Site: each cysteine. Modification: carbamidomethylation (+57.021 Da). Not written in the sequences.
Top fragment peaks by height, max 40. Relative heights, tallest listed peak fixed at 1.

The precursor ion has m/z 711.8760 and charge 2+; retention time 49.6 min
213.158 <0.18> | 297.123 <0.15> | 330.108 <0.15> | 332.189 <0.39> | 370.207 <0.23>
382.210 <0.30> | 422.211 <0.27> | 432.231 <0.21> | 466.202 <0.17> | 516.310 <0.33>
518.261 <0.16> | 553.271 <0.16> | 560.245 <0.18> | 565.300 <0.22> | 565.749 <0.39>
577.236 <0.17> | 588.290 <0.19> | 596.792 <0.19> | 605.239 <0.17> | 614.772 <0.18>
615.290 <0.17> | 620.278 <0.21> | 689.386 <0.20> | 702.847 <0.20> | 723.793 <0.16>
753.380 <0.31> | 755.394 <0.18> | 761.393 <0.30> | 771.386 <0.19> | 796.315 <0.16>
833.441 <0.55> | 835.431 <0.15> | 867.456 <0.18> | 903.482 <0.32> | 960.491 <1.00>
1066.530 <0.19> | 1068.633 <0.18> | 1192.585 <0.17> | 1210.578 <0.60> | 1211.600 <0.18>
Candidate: LVSYGAANMLAGQK
Probability: 90%
Modifications: none; Formula: C62H103N17O19S; Monoisotopic mass: 1421.7337 Da; Precursor mass error: +2.6 ppm; Explained intensity: 34%; Backbone bonds with an ion: 5 of 13; Neutral mass: 1421.737 Da; Residues the ladder does not order: L1-V2, S3-Y4, G5-A7, N8-M9, L10-A11, G12-K14
Peak annotations: 213.158: b2, 332.189: y3, 370.207: internal LAGQ, 516.310: y5, 596.792: y12-18^2+, 761.393: y7, 960.491: y10, 1192.585: y12-18, 1210.578: y12

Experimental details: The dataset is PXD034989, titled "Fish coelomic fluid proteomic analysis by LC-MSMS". Digested with trypsin. Run on timsTOF Pro.